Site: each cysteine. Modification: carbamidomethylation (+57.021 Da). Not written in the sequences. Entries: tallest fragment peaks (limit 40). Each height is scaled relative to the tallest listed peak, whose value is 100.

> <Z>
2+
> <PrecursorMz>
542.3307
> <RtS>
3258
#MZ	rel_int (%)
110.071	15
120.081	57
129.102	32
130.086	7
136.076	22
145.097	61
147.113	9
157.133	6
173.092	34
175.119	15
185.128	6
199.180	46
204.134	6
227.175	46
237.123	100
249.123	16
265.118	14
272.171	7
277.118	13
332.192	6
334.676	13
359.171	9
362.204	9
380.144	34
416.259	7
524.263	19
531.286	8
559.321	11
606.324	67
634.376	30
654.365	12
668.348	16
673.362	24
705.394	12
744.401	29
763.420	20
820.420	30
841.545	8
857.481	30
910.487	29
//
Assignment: LLLANGGLQGK (very high)
PTMs: none; Theoretical neutral mass: 1082.6448 Da; Share of listed intensity explained: 26%; From protein: phosphoserine transaminase (A0A0F7SVW7); Residues: 288-298; Taxon: Phaffia rhodozyma; Measured neutral mass: 1082.647 Da
Peaks accounted for: {"y1": 147.113, "y2": 204.134, "y3": 332.192, "y6": 559.321, "y7": 673.362, "y8": 744.401, "y9": 857.481, "b2": 227.175, "y1-H2O": 129.102, "y1-NH3": 130.086, "a2": 199.180}
Further peaks fit a co-eluting peptide: TYDVPFNTK (2+), giving b2 265.118, y3 362.204, b3 380.144, y5 606.324, y6 705.394, y7 820.420

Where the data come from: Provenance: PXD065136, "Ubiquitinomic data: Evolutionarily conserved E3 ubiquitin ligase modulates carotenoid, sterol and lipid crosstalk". Sample from Phaffia rhodozyma. Conditions of this sample: strain: CBS 6938; material: cells; time: 12 h culture; extract: K-ε-GG ubiquitin remnant peptide enrichment. Digestion protease: trypsin. Which instrument and fragmentation? Q Exactive HF-X and HCD.